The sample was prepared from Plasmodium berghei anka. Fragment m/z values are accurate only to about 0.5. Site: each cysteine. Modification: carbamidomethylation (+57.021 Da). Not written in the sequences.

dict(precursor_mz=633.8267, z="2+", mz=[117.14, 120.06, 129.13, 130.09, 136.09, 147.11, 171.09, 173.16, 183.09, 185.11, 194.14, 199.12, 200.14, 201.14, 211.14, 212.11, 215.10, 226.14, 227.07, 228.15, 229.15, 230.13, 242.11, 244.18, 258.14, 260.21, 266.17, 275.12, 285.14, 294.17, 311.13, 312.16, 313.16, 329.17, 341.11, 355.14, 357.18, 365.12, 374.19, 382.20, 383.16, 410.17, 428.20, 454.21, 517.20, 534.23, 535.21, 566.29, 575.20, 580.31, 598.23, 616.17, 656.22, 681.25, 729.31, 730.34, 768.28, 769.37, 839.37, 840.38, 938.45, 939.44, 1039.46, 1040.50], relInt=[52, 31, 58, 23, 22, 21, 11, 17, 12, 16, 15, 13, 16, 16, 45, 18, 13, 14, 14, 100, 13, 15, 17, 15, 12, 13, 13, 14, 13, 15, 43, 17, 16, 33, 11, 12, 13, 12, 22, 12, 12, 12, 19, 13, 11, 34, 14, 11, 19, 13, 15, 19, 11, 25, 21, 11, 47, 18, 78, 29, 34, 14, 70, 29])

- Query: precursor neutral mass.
  1265.639 Da, i.e. (m/z − 1.00728) × 2.

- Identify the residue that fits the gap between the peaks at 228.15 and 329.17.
  The spacing comes out at 101.02. That corresponds to threonine (T), residue mass 101.05.

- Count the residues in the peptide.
  Residue count: 11.

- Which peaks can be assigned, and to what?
  147.11 y1 +K; 260.21 y2 +I; 374.19 y3 +N; 534.23 y4 +C; 681.25 y5 +F; 341.11 y5²⁺; 768.28 y6 +S; 839.37 y7 +A; 938.45 y8 +V; 1039.46 y9 +T; 228.15 b2 +VQ; 329.17 b3 +T; 428.20 b4 +V; 129.13 y1-H2O; 242.11 y2-H2O; 357.18 y3-NH3; 517.20 y4-NH3; 211.14 b2-NH3; 311.13 b3-H2O; 410.17 b4-H2O; 200.14 a2; 120.06 immonium F; 535.21 y4 iso1; 769.37 y6 iso1; 840.38 y7 iso1; 939.44 y8 iso1; 1040.50 y9 iso1

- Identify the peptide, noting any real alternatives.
  VQTVASFCNIK
Match confidence: confident, 99%